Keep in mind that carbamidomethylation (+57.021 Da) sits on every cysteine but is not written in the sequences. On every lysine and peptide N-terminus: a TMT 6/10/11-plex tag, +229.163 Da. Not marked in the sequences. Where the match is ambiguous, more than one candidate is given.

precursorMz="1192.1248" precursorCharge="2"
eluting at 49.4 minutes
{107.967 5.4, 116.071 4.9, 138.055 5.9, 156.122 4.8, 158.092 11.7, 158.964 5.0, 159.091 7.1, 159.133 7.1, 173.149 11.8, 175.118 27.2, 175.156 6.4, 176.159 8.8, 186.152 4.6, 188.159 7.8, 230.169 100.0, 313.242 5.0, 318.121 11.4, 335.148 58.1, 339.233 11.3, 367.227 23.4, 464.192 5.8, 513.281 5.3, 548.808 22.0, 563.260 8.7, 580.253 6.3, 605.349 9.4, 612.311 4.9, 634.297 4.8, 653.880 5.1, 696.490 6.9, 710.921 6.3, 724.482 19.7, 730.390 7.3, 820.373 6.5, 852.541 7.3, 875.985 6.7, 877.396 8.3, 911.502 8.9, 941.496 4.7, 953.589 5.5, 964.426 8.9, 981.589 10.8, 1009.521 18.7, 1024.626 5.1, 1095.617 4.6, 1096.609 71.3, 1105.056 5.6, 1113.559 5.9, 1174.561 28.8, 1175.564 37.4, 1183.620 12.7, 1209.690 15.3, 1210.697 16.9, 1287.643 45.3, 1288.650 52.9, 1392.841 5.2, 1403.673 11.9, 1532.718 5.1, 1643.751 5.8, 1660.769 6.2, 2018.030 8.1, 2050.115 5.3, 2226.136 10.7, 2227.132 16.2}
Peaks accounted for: y1 +R = 175.118; y2 +C = 335.148; y3 +E = 464.192; y4 +V = 563.260; y5 +A = 634.297; y6 +W = 820.373; y7 +G = 877.396; y8 +S = 964.426; y10 +PI = 1174.561; y11 +I = 1287.643; b1 +H = 367.227; b2 +K = 724.482; b3 +Q = 852.541; b4 +E = 981.589; b5 +D = 1096.609; b6 +I = 1209.690; y1-NH3 = 158.092; y2-NH3 = 318.121; a1 = 339.233; a2 = 696.490; a4 = 953.589; precursor-NH3 2+ = 1183.620; int. PISGWA = 612.311; int. KQED = 730.390; immonium W = 159.091; whole tag = 230.169; y10 isotope = 1175.564; b6 isotope = 1210.697; y11 isotope = 1288.650
Interpretation: HKQEDIPISGWAVECR - very strong
Mods: only the fixed ones | Share of listed intensity explained: 70% | Bond coverage: 14 of 15 | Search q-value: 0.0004 | Organism: Mus musculus | Residues the ladder does not order: P7-I8

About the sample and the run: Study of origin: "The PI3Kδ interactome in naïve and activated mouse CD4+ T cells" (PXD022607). Sample source (organism): Mus musculus. The sample: material: CD4+ T cell blasts; extract: streptavidin affinity purification; mixed: p110δ-AviTag vs control pull-down, unstimulated vs TCR-stimulated. Digestion of the proteins employed trypsin. MS/MS on Q Exactive Plus, fragmentation by HCD.